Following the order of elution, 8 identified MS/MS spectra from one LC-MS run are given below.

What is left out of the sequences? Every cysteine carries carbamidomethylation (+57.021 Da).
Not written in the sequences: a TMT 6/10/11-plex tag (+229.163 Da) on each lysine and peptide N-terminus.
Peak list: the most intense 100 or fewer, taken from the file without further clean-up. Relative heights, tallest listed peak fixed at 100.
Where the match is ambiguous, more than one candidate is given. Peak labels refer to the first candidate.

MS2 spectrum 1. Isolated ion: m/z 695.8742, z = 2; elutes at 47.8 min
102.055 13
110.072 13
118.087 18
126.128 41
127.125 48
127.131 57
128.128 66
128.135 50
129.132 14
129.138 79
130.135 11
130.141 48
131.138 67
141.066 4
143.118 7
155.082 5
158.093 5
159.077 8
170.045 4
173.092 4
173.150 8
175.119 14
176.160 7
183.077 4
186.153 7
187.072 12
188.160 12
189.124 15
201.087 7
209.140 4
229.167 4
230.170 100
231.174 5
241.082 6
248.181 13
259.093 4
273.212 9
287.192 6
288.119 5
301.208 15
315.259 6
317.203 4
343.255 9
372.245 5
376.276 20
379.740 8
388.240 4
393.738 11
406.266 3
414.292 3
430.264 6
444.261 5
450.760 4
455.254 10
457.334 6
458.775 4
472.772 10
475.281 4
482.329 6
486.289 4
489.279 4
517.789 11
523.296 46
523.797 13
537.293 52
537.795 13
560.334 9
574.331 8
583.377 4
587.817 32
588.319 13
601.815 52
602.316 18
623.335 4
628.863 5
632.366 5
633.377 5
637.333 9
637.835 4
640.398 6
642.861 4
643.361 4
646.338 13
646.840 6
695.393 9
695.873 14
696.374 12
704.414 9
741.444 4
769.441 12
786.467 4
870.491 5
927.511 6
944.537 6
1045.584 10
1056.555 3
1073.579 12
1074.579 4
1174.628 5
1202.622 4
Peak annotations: y1 = 118.087 | y2 = 189.124 | b1 = 343.255 | b5 = 786.467 | b5^2+ = 393.738 | b6^2+ = 444.261 | b7 = 944.537 | b7^2+ = 472.772 | b8 = 1073.579 | b8^2+ = 537.293 | b9 = 1202.622 | b9^2+ = 601.815 | b10^2+ = 637.333 | b2-NH3 = 482.329 | b3-NH3 = 583.377 | b4-NH3 = 640.398 | b5-NH3 = 769.441 | b6-NH3 = 870.491 | b7-NH3 = 927.511 | b8-NH3 = 1056.555 | a1 = 315.259 | a8 = 1045.584 | a9 = 1174.628 | prec^2+ = 695.873 | internal TGE = 288.119 | Imm-E = 102.055 | cleaved tag = 230.170 | reporter ion = 126.128 | reporter ion = 127.125 | reporter ion = 127.131 | reporter ion = 128.128 | reporter ion = 128.135 | reporter ion = 129.132 | reporter ion = 129.138 | reporter ion = 130.135 | reporter ion = 130.141 | reporter ion = 131.138 | cleaved tag iso1 = 231.174 | b8^2+ iso1 = 537.795 | b9^2+ iso1 = 602.316 | b10^2+ iso1 = 637.835 | prec^2+ iso1 = 696.374 | b8 iso1 = 1074.579
Sequences that fit:
- IRTGETGEEAV (prob. 99%)

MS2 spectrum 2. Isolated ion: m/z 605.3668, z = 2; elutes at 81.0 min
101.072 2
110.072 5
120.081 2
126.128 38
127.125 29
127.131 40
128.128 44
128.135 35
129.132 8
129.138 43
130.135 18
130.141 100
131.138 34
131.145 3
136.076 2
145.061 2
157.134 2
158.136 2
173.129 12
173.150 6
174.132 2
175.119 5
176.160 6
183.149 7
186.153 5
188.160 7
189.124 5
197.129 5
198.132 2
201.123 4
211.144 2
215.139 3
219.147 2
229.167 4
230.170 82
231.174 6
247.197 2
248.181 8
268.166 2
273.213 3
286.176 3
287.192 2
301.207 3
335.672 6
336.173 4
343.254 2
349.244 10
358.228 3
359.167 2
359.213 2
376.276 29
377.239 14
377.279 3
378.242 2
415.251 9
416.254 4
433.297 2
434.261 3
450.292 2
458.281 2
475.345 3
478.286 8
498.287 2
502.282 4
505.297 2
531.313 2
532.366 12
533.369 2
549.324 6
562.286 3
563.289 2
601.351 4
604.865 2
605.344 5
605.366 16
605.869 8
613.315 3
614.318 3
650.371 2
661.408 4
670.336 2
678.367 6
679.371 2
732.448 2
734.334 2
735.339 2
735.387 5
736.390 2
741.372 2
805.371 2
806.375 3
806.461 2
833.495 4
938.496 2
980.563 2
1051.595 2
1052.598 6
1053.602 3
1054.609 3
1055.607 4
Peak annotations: y1 = 376.276 | y2 = 475.345 | y3 = 532.366 | y4 = 661.408 | y5 = 732.448 | y6 = 833.495 | b1 = 377.239 | b2 = 478.286 | b3 = 549.324 | b4 = 678.367 | b5 = 735.387 | b3-H2O = 531.313 | a1 = 349.244 | a2 = 450.292 | a4 = 650.371 | prec^2+ = 605.366 | Imm-F = 120.081 | cleaved tag = 230.170 | reporter ion = 126.128 | reporter ion = 127.125 | reporter ion = 127.131 | reporter ion = 128.128 | reporter ion = 128.135 | reporter ion = 129.132 | reporter ion = 129.138 | reporter ion = 130.135 | reporter ion = 130.141 | reporter ion = 131.138 | reporter ion = 131.145 | cleaved tag iso1 = 231.174 | y1 iso1 = 377.279 | b1 iso1 = 378.242 | y3 iso1 = 533.369 | prec^2+ iso1 = 605.869 | b4 iso1 = 679.371 | b5 iso1 = 736.390
Sequences that fit:
- FTAEGVK (prob. 99%)

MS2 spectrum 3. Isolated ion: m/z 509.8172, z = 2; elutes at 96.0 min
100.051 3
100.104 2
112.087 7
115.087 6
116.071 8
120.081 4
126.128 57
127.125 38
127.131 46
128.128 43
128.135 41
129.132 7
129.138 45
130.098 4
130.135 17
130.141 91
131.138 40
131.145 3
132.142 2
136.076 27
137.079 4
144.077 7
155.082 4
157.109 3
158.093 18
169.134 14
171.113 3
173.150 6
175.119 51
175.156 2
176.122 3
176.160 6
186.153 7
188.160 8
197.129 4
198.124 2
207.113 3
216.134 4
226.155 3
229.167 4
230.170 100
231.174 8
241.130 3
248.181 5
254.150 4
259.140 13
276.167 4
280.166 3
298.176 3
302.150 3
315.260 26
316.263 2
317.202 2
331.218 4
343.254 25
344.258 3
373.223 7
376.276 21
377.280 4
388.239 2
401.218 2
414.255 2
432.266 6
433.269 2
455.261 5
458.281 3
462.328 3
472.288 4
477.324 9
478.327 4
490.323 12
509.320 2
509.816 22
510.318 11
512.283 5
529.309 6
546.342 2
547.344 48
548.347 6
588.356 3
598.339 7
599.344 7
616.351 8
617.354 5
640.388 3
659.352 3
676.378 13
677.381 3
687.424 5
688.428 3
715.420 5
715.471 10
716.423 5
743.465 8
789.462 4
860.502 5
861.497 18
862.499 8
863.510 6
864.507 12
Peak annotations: y1 = 175.119 | y2 = 276.167 | y4 = 472.288 | y5 = 529.309 | y6 = 676.378 | b1 = 343.254 | b2 = 490.323 | b3 = 547.344 | b5 = 743.465 | y1-H2O = 157.109 | y1-NH3 = 158.093 | y2-NH3 = 259.140 | y4-NH3 = 455.261 | y5-NH3 = 512.283 | y6-NH3 = 659.352 | a1 = 315.260 | a2 = 462.328 | a5 = 715.471 | prec^2+ = 509.816 | internal GPV = 254.150 | internal PVT-H2O = 280.166 | internal PVT = 298.176 | internal FGP = 302.150 | internal FGPV = 401.218 | Imm-R-NH3 = 112.087 | Imm-F = 120.081 | cleaved tag = 230.170 | reporter ion = 126.128 | reporter ion = 127.125 | reporter ion = 127.131 | reporter ion = 128.128 | reporter ion = 128.135 | reporter ion = 129.132 | reporter ion = 129.138 | reporter ion = 130.135 | reporter ion = 130.141 | reporter ion = 131.138 | reporter ion = 131.145 | reporter ion iso1 = 132.142 | y1 iso1 = 176.122 | cleaved tag iso1 = 231.174 | a1 iso1 = 316.263 | b1 iso1 = 344.258 | prec^2+ iso1 = 510.318 | b3 iso1 = 548.347 | y6 iso1 = 677.381
Sequences that fit:
- IFGPVTR (prob. 99%)

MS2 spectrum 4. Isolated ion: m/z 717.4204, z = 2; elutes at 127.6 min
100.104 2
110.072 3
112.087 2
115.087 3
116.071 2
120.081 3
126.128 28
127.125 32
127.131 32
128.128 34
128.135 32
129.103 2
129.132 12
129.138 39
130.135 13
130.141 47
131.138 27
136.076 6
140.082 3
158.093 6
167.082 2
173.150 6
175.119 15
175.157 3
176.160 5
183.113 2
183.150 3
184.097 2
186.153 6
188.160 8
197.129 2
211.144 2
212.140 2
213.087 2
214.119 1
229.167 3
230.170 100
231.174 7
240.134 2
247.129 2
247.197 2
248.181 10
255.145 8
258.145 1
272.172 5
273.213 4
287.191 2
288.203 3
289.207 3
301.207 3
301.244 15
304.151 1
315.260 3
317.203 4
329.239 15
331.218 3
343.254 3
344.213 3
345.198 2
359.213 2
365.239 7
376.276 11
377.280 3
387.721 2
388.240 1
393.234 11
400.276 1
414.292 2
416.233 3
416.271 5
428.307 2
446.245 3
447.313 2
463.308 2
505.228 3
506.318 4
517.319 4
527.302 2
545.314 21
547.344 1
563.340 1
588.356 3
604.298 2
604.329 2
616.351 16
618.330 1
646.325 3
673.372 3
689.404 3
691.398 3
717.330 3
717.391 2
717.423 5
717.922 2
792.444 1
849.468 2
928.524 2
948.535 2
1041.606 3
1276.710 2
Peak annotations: y1 = 175.119 | y2 = 272.172 | y9 = 928.524 | y10 = 1041.606 | b1 = 393.234 | b2 = 506.318 | b3 = 563.340 | b4 = 691.398 | b5 = 792.444 | b6 = 849.468 | b7 = 948.535 | y1-NH3 = 158.093 | y2-NH3 = 255.145 | a1 = 365.239 | prec^2+ = 717.423 | Imm-R-NH3 = 112.087 | Imm-Y = 136.076 | cleaved tag = 230.170 | reporter ion = 126.128 | reporter ion = 127.125 | reporter ion = 127.131 | reporter ion = 128.128 | reporter ion = 128.135 | reporter ion = 129.132 | reporter ion = 129.138 | reporter ion = 130.135 | reporter ion = 130.141 | reporter ion = 131.138 | cleaved tag iso1 = 231.174 | prec^2+ iso1 = 717.922
Sequences that fit:
- YLGQTGVTLPR (prob. 99%)

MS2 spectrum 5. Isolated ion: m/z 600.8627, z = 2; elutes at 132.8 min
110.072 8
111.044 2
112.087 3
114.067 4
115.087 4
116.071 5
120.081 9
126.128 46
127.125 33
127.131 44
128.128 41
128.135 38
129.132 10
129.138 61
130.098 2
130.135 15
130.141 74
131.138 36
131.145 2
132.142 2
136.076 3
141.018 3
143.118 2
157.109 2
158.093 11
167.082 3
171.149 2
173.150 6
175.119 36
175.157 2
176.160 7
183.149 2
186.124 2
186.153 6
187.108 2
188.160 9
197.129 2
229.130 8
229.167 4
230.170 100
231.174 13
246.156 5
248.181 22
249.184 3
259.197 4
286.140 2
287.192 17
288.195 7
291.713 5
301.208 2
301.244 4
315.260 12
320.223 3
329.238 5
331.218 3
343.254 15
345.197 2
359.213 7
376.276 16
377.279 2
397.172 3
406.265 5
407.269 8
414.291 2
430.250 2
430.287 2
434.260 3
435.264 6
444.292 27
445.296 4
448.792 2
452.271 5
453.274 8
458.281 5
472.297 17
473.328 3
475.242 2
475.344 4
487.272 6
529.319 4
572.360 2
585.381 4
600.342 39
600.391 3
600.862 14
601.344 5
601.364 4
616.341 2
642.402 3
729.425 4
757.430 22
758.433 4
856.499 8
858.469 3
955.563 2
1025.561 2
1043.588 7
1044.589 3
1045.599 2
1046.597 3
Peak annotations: y1 = 175.119 | y2 = 246.156 | y4 = 444.292 | y6 = 616.341 | y7 = 729.425 | y8 = 858.469 | b1 = 343.254 | b2 = 472.297 | b3 = 585.381 | b4 = 642.402 | b5 = 757.430 | b6 = 856.499 | b7 = 955.563 | y1-H2O = 157.109 | y1-NH3 = 158.093 | y2-NH3 = 229.130 | a1 = 315.260 | prec^2+ = 600.862 | internal LGD = 286.140 | Imm-R-NH3 = 112.087 | cleaved tag = 230.170 | reporter ion = 126.128 | reporter ion = 127.125 | reporter ion = 127.131 | reporter ion = 128.128 | reporter ion = 128.135 | reporter ion = 129.132 | reporter ion = 129.138 | reporter ion = 130.135 | reporter ion = 130.141 | reporter ion = 131.138 | reporter ion = 131.145 | reporter ion iso1 = 132.142 | cleaved tag iso1 = 231.174 | y4 iso1 = 445.296 | prec^2+ iso1 = 601.364 | b5 iso1 = 758.433
Sequences that fit:
- IELGDVVAR (prob. 99%)

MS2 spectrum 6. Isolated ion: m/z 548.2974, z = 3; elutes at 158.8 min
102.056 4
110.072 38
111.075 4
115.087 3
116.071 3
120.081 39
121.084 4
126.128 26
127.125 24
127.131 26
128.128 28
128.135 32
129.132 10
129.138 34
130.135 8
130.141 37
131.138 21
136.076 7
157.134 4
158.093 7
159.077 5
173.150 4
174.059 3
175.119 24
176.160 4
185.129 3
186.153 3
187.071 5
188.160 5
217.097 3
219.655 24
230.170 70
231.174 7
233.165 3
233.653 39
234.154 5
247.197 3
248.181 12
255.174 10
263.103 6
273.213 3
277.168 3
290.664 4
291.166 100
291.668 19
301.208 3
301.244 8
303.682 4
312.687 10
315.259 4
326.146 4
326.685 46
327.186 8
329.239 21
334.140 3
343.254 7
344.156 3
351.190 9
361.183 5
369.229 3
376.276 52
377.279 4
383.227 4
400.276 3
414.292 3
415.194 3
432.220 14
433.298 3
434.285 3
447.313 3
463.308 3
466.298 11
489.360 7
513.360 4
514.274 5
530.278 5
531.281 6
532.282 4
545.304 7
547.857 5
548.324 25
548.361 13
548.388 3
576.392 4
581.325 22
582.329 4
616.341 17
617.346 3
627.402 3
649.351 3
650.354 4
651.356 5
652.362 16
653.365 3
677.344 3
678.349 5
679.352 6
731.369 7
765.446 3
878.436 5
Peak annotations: y1 = 175.119 | y3 = 361.183 | y4 = 432.220 | y5 = 545.304 | y6 = 616.341 | y7 = 731.369 | y8 = 878.436 | b1 = 329.239 | b2 = 466.298 | b2^2+ = 233.653 | b3 = 581.325 | b3^2+ = 291.166 | b4 = 652.362 | b4^2+ = 326.685 | b5 = 765.446 | b5^2+ = 383.227 | b7^2+ = 514.274 | y1-NH3 = 158.093 | y3-NH3 = 344.156 | y4-NH3 = 415.194 | a1 = 301.244 | internal AL-CO = 157.134 | internal DA-CO = 159.077 | internal AL = 185.129 | internal DA = 187.071 | internal FD = 263.103 | internal FDA = 334.140 | Imm-E = 102.056 | Imm-H = 110.072 | Imm-F = 120.081 | cleaved tag = 230.170 | reporter ion = 126.128 | reporter ion = 127.125 | reporter ion = 127.131 | reporter ion = 128.128 | reporter ion = 128.135 | reporter ion = 129.132 | reporter ion = 129.138 | reporter ion = 130.135 | reporter ion = 130.141 | reporter ion = 131.138 | Imm-H iso1 = 111.075 | Imm-F iso1 = 121.084 | cleaved tag iso1 = 231.174 | b2^2+ iso1 = 234.154 | b3^2+ iso1 = 291.668 | b4^2+ iso1 = 327.186 | b3 iso1 = 582.329 | y6 iso1 = 617.346 | b4 iso1 = 653.365
Sequences that fit:
- VHDALFDALAGER (prob. 99%)

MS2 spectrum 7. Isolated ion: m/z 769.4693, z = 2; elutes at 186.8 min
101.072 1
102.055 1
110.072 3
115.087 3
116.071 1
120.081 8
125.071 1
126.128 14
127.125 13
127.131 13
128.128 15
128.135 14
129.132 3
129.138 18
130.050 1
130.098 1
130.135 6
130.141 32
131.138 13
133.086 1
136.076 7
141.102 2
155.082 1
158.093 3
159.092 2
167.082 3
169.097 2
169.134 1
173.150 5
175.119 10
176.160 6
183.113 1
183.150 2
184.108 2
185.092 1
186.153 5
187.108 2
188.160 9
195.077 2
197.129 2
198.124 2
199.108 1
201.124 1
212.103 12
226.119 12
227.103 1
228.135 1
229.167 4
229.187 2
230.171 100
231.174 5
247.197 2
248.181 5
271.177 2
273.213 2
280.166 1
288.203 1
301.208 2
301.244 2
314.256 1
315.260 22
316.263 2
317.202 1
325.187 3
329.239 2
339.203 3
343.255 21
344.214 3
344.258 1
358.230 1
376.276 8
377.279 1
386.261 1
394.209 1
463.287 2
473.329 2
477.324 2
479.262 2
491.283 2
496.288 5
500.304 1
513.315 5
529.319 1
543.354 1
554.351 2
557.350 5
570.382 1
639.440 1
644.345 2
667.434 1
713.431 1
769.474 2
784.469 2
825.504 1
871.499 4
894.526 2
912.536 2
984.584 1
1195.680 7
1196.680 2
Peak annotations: y1 = 175.119 | y2 = 288.203 | y4 = 513.315 | y6 = 713.431 | y7 = 784.469 | y8 = 871.499 | y9 = 984.584 | y11 = 1195.680 | b1 = 343.255 | b3 = 554.351 | b4 = 667.434 | b6 = 825.504 | b7 = 912.536 | y1-NH3 = 158.093 | y2-NH3 = 271.177 | y4-NH3 = 496.288 | b7-H2O = 894.526 | a1 = 315.260 | a4 = 639.440 | internal PNI = 325.187 | internal IPQ = 339.203 | Imm-Q = 101.072 | cleaved tag = 230.171 | reporter ion = 126.128 | reporter ion = 127.125 | reporter ion = 127.131 | reporter ion = 128.128 | reporter ion = 128.135 | reporter ion = 129.132 | reporter ion = 129.138 | reporter ion = 130.135 | reporter ion = 130.141 | reporter ion = 131.138 | cleaved tag iso1 = 231.174 | a1 iso1 = 316.263 | b1 iso1 = 344.258 | y11 iso1 = 1196.680
Sequences that fit:
- LPNISASIPQLR (prob. 99%)

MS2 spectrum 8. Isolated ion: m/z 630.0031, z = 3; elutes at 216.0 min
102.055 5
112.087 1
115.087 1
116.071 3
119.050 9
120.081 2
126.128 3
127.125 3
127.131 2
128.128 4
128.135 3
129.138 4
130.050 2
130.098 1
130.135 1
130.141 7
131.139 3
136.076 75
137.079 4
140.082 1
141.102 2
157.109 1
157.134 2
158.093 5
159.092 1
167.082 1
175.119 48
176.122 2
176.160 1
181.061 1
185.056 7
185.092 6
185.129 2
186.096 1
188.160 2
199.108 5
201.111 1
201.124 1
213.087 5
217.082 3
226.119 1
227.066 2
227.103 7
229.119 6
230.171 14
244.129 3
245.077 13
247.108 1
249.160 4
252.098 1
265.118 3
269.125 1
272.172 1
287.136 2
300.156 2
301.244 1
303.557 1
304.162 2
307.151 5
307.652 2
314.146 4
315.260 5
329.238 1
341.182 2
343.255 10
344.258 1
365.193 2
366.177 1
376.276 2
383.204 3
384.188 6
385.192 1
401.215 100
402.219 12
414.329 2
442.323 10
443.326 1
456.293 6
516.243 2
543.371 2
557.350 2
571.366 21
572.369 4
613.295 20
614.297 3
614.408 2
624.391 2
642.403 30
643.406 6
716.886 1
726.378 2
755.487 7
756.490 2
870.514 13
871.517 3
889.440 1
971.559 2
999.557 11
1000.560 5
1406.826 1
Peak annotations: y1 = 175.119 | y2 = 304.162 | y3 = 401.215 | y3^2+ = 201.111 | b1 = 343.255 | b2 = 442.323 | b3 = 571.366 | b4 = 642.403 | b5 = 755.487 | b6 = 870.514 | y1-H2O = 157.109 | y1-NH3 = 158.093 | y2-NH3 = 287.136 | y3-H2O = 383.204 | y3-NH3 = 384.188 | b4-H2O = 624.391 | a1 = 315.260 | a2 = 414.329 | a3 = 543.371 | a4 = 614.408 | internal AL-CO = 157.134 | internal AL = 185.129 | internal PE-CO = 199.108 | internal VE-CO = 201.124 | internal PE = 227.103 | internal VE = 229.119 | internal VEA = 300.156 | Imm-E = 102.055 | Imm-R-NH3 = 112.087 | Imm-Y = 136.076 | cleaved tag = 230.171 | reporter ion = 126.128 | reporter ion = 127.125 | reporter ion = 127.131 | reporter ion = 128.128 | reporter ion = 128.135 | reporter ion = 129.138 | reporter ion = 130.135 | reporter ion = 130.141 | reporter ion = 131.139 | Imm-Y iso1 = 137.079 | y1 iso1 = 176.122 | b1 iso1 = 344.258 | y3-NH3 iso1 = 385.192 | y3 iso1 = 402.219 | b2 iso1 = 443.326 | b3 iso1 = 572.369 | b4 iso1 = 643.406 | b5 iso1 = 756.490 | b6 iso1 = 871.517
Sequences that fit:
- LVEALDDYIPEPER (prob. 99%)

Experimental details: Protease: trypsin. Fragmentation was carried out by HCD, with Q Exactive HF as the instrument.